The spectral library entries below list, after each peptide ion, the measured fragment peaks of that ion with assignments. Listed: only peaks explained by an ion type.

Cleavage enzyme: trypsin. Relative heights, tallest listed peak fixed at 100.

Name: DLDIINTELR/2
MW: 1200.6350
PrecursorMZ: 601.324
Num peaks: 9
175.119 44 y1
201.123 100 a2
229.120 47 b2
329.179 26 internal-INT
344.145 58 b3
632.336 56 y5
745.419 100 y6
858.504 39 y7
973.530 70 y8
Certainty: 99%

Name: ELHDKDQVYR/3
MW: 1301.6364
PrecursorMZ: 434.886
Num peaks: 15
102.055 24 a1
110.071 100 imm H
136.075 82 imm Y
175.119 32 y1
215.138 31 a2
338.182 33 y2
437.253 26 y3
477.211 12 b4-H2O
548.283 17 y4-NH3
565.308 19 y4
680.336 21 y5
720.332 12 b6-H2O
808.431 14 y6
923.461 22 y7
1060.517 100 y8
Certainty: 99%